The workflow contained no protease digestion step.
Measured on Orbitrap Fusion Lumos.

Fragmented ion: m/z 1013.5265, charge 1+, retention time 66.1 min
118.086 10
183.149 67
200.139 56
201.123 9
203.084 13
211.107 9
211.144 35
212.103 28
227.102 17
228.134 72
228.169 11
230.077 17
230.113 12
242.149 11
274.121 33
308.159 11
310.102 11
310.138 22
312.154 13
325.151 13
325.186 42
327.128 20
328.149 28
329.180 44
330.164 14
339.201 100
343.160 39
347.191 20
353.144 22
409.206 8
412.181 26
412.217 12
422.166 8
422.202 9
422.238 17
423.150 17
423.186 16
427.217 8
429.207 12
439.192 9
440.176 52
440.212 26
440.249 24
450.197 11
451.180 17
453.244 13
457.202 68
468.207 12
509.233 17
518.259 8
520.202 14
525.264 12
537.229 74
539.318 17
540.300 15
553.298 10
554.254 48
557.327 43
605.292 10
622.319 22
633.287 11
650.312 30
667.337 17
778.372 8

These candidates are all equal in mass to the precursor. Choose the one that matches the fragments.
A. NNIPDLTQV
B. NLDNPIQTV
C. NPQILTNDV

B, namely NLDNPIQTV.

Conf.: secure
Annotated peaks:
| m/z | ion |
|---|---|
| 118.086 | y1 |
| 200.139 | a2 |
| 201.123 | y2-H2O |
| 228.134 | b2 |
| 325.186 | internal NPI |
| 327.128 | internal DNP |
| 329.180 | y3-H2O |
| 339.201 | internal PIQ |
| 343.160 | b3 |
| 347.191 | y3 |
| 429.207 | a4 |
| 439.192 | b4-H2O |
| 440.176 | b4-NH3 |
| 440.212 | internal LDNP |
| 440.249 | internal PIQT |
| 453.244 | internal NPIQ |
| 457.202 | b4 |
| 537.229 | b5-NH3 |
| 539.318 | y5-H2O |
| 540.300 | y5-NH3 |
| 554.254 | b5 |
| 557.327 | y5 |
| 650.312 | b6-NH3 |
| 667.337 | b6 |
| 778.372 | b7-NH3 |